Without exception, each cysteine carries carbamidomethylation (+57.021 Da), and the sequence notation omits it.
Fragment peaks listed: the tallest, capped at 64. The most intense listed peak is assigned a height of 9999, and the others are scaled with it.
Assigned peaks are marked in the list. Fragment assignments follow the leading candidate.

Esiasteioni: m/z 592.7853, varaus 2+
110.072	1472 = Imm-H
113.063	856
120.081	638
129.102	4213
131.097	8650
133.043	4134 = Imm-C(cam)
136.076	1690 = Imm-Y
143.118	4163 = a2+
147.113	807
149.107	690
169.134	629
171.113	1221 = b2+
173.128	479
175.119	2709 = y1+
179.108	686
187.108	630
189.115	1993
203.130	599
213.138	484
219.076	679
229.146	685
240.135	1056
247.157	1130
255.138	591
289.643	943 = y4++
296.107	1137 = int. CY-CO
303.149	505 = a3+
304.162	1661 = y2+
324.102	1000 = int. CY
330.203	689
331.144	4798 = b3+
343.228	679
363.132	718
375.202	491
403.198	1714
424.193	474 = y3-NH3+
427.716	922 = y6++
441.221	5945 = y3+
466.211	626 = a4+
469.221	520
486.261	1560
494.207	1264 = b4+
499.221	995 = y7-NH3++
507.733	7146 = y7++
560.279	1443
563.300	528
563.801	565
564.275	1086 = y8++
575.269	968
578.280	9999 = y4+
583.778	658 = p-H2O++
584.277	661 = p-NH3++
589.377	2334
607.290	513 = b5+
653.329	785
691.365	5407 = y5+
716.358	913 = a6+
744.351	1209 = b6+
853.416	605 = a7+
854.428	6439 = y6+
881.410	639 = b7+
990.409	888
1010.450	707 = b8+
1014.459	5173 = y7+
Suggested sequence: GLCYIHHER
Match probability: 0.99
Other contenders: -
Modified residues: only the fixed ones; Molecular formula: C51H77N17O14S; Precursor error: +0.3 ppm; Intensity explained: 66%; Backbone bonds with an ion: 8 of 8; Protein match: Mitogen-activated protein kinase kinase 1 (MKK1, Q94A06); Observed mass: 1183.556 Da

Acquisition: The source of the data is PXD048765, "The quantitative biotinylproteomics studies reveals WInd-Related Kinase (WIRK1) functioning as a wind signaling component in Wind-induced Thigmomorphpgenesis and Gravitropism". Source organism: Arabidopsis thaliana. The sample: material: aerial parts; treatment: wind 4 m/s for 5 min; genotype: MKK1-TurboID transgenic. Spectrometer: Orbitrap Fusion Lumos.